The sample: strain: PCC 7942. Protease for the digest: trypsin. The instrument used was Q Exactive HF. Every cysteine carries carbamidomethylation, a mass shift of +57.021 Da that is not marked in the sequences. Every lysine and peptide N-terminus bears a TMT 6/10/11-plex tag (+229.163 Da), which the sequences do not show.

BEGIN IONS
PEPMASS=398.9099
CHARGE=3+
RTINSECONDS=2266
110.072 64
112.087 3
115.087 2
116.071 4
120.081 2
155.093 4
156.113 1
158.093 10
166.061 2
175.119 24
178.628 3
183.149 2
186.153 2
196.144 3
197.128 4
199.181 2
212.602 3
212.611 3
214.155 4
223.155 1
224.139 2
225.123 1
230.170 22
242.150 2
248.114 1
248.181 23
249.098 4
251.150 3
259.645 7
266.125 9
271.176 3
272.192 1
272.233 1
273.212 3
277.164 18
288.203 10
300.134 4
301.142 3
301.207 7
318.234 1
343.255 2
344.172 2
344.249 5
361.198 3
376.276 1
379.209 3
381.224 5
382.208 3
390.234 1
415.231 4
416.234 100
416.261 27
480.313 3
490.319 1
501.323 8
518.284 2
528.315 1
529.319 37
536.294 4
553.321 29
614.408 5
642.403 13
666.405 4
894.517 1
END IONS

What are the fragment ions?
175.119 (y1); 288.203 (y2); 416.261 (y3); 553.321 (y4); 277.164 (y4^2); 666.405 (y5); 894.517 (y7); 301.207 (b1); 416.234 (b2); 529.319 (b3); 642.403 (b4); 390.234 (b5^2); 158.093 (y1-NH3); 271.176 (y2-NH3); 536.294 (y4-NH3); 273.212 (a1); 501.323 (a3); 614.408 (a4); 214.155 (int(QI-CO)); 223.155 (int(LH-CO)); 242.150 (int(QI)); 251.150 (int(LH)); 266.125 (int(HQ)); 379.209 (int(LHQ)); 110.072 (H immonium); 112.087 (R-NH3 immonium); 230.170 (cleaved tag)

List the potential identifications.
* ADLLHQIR [0.99]

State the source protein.
Dihydroorotase (Synpcc7942_0486, Q31R01), residues 2 to 9.